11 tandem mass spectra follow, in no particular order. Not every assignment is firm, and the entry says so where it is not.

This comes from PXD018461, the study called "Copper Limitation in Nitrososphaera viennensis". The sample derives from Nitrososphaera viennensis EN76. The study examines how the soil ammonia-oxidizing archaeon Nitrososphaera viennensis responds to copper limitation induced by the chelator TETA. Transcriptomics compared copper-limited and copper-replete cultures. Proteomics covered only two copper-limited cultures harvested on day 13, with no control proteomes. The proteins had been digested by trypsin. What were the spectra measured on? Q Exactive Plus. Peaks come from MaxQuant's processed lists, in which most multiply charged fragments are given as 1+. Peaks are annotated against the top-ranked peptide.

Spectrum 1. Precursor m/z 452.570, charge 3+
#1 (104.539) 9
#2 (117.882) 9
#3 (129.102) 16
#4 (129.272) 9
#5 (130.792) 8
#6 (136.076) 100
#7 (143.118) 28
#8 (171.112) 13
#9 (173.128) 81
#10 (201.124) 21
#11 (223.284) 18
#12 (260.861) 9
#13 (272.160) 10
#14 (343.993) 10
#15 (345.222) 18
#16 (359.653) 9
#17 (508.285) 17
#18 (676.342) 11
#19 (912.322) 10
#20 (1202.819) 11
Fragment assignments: y3 at 345.222; y4 at 508.285; b2 at 201.124; b3 at 272.160; y6-17 at 676.342; a2 at 173.128; AV-28 internal at 143.118; AV internal at 171.112; imm Y at 136.076
Best match: SIAVEYGQYGIR (90%)
Formula: C61H94N16O19
Backbone bonds with an ion: 4 of 11

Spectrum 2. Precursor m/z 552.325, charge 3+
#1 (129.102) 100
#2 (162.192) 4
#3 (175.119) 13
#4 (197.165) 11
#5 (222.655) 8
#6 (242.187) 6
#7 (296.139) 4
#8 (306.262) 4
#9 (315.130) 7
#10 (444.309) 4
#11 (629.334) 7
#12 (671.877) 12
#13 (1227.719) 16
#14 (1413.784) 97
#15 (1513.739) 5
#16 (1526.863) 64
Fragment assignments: y1 at 175.119; y3 at 444.309; y3^2+ at 222.655; y10 at 1227.719; y11^2+ at 671.877; y12 at 1413.784; y13 at 1526.863; b2 at 242.187; y5-17 at 629.334; ADQ internal at 315.130
Best match: KLADQVILQSDLRR (90%)
Formula: C71H127N23O22
Backbone bonds with an ion: 6 of 13

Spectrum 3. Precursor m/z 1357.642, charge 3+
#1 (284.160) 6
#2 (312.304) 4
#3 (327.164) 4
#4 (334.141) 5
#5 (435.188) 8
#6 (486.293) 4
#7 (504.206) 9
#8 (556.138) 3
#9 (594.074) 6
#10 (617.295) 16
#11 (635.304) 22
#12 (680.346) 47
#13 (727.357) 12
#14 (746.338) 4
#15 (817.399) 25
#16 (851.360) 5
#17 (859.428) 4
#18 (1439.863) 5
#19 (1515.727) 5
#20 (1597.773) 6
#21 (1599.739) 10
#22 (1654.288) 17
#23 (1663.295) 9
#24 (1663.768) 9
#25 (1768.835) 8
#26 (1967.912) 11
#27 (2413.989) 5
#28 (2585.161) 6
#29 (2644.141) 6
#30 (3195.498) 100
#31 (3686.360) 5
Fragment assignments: y6 at 680.346; y7 at 817.399; y12 at 1515.727; y30^2+ at 1597.773; b3 at 334.141; b4 at 435.188; b6 at 635.304; b5-18 at 504.206; b6-18 at 617.295; b8-18 at 859.428; PGAT internal at 327.164
Best match: AFDTSLIEPGATATIDTSAIEAGAHDYYC[Carbamidomethyl]IVHPFMTGK (60%)

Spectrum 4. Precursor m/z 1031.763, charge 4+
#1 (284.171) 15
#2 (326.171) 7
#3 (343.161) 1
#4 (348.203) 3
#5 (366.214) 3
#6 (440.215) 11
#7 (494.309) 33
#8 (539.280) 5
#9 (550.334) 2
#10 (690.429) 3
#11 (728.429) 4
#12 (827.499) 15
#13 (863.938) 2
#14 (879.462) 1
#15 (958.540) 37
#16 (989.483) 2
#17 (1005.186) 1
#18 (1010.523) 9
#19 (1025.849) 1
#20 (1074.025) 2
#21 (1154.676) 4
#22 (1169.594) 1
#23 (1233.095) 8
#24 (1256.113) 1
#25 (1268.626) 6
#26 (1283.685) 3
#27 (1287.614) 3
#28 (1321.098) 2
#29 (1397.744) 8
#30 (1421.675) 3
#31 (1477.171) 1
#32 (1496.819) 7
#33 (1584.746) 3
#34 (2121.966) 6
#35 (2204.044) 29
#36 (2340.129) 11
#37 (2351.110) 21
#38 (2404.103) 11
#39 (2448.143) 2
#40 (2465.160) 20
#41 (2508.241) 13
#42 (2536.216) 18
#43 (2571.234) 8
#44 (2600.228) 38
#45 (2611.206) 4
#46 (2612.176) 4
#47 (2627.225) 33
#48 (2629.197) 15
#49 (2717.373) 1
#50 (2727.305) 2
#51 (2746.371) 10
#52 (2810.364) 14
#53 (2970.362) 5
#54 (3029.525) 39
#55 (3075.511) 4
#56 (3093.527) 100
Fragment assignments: y5 at 550.334; y8 at 879.462; y15^2+ at 863.938; y19^2+ at 1074.025; y20 at 2204.044; y21 at 2351.110; y22 at 2465.160; y22^2+ at 1233.095; y24 at 2727.305; y26 at 2970.362; b7 at 728.429; b8 at 827.499; b9 at 958.540; b11 at 1154.676; b12 at 1283.685; b13 at 1397.744; b14 at 1496.819; y22-17 at 2448.143; y23-17 at 2611.206; y26-17^2+ at 1477.171; PVE internal at 326.171; VEN internal at 343.161; PVEN internal at 440.215; PVENV internal at 539.280
Best match: KVLGTTQVMPVENVYNFGGFTDGDRC[Carbamidomethyl]VFLAEEFGAKK (90%)
Formula: C185H283N47O56S2
Backbone bonds with an ion: 14 of 36

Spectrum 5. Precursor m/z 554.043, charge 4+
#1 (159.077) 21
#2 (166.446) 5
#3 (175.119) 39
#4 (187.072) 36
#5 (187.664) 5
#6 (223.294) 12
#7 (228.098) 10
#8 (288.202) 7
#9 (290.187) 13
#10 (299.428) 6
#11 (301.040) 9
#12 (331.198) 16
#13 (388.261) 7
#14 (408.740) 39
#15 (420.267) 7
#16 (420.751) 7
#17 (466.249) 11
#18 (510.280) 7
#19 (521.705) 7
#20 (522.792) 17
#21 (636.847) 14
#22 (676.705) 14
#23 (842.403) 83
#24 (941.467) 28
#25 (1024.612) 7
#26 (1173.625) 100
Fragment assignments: y1 at 175.119; y7^2+ at 408.740; y8^2+ at 466.249; y9^2+ at 522.792; y10 at 1173.625; y11^2+ at 636.847; b2 at 187.072; b8 at 842.403; b9 at 941.467; a2 at 159.077
Best match: ADEVRVGDVVELDDRTGIVR (90%)
Formula: C92H157N29O34
Backbone bonds with an ion: 8 of 19

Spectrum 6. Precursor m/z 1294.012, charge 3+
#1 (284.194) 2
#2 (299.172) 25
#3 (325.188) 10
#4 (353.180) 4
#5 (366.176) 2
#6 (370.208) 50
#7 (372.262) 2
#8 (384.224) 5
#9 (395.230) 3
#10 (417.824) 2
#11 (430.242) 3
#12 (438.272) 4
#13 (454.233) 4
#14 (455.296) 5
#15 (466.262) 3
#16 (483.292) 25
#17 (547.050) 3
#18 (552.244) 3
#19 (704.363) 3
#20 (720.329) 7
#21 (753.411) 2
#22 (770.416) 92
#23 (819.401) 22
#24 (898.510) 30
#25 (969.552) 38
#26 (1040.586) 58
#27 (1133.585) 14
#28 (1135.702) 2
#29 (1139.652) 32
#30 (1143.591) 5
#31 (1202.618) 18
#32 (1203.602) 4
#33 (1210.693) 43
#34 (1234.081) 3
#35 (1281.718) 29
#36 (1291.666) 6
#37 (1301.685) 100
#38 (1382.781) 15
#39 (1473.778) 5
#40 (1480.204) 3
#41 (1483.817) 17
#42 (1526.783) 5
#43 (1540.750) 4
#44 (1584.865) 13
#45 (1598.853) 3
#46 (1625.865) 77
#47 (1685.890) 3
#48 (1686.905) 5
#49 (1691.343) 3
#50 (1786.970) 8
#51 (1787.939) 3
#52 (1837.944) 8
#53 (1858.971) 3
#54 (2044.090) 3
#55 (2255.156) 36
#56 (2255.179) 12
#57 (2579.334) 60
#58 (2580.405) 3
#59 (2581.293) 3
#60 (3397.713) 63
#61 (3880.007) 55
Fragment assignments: y4 at 430.242; y8 at 770.416; y9 at 898.510; y10 at 969.552; y11 at 1040.586; y12 at 1139.652; y13 at 1210.693; y14 at 1281.718; y15 at 1382.781; y16 at 1483.817; y17 at 1584.865; y19 at 1786.970; y24 at 2255.156; y27 at 2579.334; y34 at 3397.713; b3 at 299.172; b4 at 370.208; b5 at 483.292; b11 at 1202.618; b12 at 1301.685; b14 at 1526.783; b15 at 1625.865; b17 at 1837.944; b4-17 at 353.180; b5-17 at 466.262; b25-18 at 2581.293; a5 at 455.296; precursor at 3880.007; VPQ internal at 325.188; EVH internal at 366.176; PQEV internal at 454.233; PQEVHE internal at 720.329
Best match: AQVALPQEVHEVPQVPDGQATTTTTAAVAAKPTAASPAR (99%)
Formula: C167H275N49O57
Backbone bonds with an ion: 20 of 38

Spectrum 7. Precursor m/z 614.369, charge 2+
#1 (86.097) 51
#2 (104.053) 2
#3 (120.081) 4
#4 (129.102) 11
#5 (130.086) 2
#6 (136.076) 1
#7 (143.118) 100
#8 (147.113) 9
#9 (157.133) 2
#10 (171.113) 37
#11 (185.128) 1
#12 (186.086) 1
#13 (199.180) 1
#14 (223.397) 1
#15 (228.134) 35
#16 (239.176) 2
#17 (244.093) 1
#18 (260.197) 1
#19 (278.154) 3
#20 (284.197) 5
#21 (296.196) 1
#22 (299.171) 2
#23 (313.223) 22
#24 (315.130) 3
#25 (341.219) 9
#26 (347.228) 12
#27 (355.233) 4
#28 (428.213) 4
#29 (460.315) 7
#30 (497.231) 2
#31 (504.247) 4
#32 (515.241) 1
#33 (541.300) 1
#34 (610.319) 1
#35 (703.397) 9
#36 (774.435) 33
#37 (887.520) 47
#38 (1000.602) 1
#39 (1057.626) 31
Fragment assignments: y1 at 147.113; y2 at 260.197; y3 at 347.228; y4 at 460.315; y6 at 703.397; y7 at 774.435; y8 at 887.520; y9 at 1000.602; y10 at 1057.626; b2 at 171.113; b3 at 228.134; b4 at 341.219; y1-18 at 129.102; y1-17 at 130.086; a2 at 143.118; a4 at 313.223; LA-28 internal at 157.133; LA internal at 185.128; AN internal at 186.086; NE internal at 244.093; GIL internal at 284.197; LAN internal at 299.171; ANE internal at 315.130; GILA internal at 355.233; LANE internal at 428.213; imm L/I at 86.097
Best match: AVGILANEISLK (99%)
Formula: C55H98N14O17
Backbone bonds with an ion: 9 of 11

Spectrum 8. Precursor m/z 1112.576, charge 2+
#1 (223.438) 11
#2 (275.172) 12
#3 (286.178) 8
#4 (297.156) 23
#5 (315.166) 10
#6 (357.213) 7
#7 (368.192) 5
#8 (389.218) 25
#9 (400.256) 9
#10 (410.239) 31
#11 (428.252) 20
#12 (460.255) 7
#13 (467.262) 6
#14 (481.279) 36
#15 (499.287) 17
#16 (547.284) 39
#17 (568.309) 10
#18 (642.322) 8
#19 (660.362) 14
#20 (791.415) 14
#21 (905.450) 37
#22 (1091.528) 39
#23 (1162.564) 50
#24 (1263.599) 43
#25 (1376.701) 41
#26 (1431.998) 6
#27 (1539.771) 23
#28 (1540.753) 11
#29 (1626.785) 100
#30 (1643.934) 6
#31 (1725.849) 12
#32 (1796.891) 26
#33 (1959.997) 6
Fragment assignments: y3 at 275.172; y4 at 389.218; y5 at 460.255; y6 at 547.284; y7 at 660.362; y8 at 791.415; y9 at 905.450; y10 at 1091.528; y11 at 1162.564; y12 at 1263.599; y13 at 1376.701; y14 at 1539.771; y15 at 1626.785; y16 at 1725.849; y17 at 1796.891; b4 at 315.166; b5 at 428.252; b6 at 499.287; b4-18 at 297.156; b5-18 at 410.239; b6-18 at 481.279; a5 at 400.256; ATL internal at 286.178; AATL internal at 357.213
Best match: AAATLAVSYLTAWNMLSANGAK (99%)
Formula: C99H158N26O30S
Backbone bonds with an ion: 16 of 21

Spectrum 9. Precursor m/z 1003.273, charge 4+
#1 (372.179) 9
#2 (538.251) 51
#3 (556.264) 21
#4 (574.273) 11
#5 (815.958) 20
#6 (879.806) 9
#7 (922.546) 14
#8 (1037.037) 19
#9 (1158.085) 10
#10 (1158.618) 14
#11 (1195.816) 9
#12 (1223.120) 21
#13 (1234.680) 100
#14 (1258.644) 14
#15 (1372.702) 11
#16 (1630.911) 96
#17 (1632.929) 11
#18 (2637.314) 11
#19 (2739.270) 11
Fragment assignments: y12 at 1234.680; y16 at 1630.911; y16^2+ at 815.958; y22^2+ at 1158.085; b3 at 372.179; b5 at 574.273; b5-18 at 556.264
Best match: EELTTPTGAALLANLAEGSVDYYPSIVPEKIGYGAGSKK (60%)

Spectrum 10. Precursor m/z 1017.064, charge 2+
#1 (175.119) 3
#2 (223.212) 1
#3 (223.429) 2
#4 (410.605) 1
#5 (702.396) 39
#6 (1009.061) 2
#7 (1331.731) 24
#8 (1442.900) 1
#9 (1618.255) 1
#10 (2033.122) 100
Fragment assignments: y1 at 175.119; y6 at 702.396; b12 at 1331.731; precursor at 2033.122
Best match: RTSIVTFSVPKDPSMIVR (60%)

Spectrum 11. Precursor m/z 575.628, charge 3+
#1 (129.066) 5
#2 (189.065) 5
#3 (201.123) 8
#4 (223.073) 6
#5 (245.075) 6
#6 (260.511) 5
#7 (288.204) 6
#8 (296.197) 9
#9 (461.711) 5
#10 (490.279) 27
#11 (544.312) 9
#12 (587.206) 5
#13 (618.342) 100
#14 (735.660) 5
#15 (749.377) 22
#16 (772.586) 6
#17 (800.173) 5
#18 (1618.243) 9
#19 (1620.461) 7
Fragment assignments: y2 at 288.204; y4 at 490.279; y6 at 618.342; y7 at 749.377; b2 at 201.123; b3-18 at 296.197; b5-18 at 544.312; GA internal at 129.066; DE internal at 245.075
Best match: VTLFTVADEMGAAMIR (90%)
Formula: C75H125N19O23S2
Backbone bonds with an ion: 5 of 15